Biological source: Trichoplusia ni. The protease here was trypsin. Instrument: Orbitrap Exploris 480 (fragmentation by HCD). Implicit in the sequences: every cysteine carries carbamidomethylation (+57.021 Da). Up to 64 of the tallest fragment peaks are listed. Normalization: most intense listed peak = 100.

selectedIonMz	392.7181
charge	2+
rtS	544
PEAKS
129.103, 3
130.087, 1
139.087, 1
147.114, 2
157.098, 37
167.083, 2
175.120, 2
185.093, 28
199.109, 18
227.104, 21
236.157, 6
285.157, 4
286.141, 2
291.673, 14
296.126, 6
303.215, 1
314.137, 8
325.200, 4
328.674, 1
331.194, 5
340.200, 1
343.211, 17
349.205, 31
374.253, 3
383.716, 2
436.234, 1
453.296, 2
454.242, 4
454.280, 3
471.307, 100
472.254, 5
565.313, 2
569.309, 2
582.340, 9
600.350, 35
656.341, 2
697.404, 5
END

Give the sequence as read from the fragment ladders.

Precursor m/z = 392.7181, charge = 2+, neutral mass = 783.422 Da.

y ions, from the C-terminus, starting at water plus a proton (19.018):
y1 147.114: +128.096 = K
y2 303.215: +156.101 = R
y3 374.253: +71.038 = A
y4 471.307: +97.054 = P
y5 600.350: +129.043 = E
y6 697.404: +97.054 = P
Spacing between the final y ion and MH+: 87.02 = S

b series, read from the N-terminus, beginning at a proton (1.007):
b2 185.093: +184.086 = a gap (could be P + S, in either order)
b3 314.137: +129.044 = E

The peptide assignment is SPEPARK, for which the calculated mass is 783.424 Da.

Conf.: 99%
Peak identities:
y1: 147.114
y2: 303.215
y3: 374.253
y4: 471.307
y4^2: 236.157
y5: 600.350
y6: 697.404
y6^2: 349.205
b2: 185.093
b3: 314.137
y1-18: 129.103
y1-17: 130.087
y4-18: 453.296
y4-17: 454.280
y5-18: 582.340
y5-18^2: 291.673
y6-18^2: 340.200
b2-18: 167.083
b3-18: 296.126
a2: 157.098
a3: 286.141
prec-18^2: 383.716
internal PE-28: 199.109
internal PE: 227.104
internal PAR: 325.200
internal EPAR: 454.242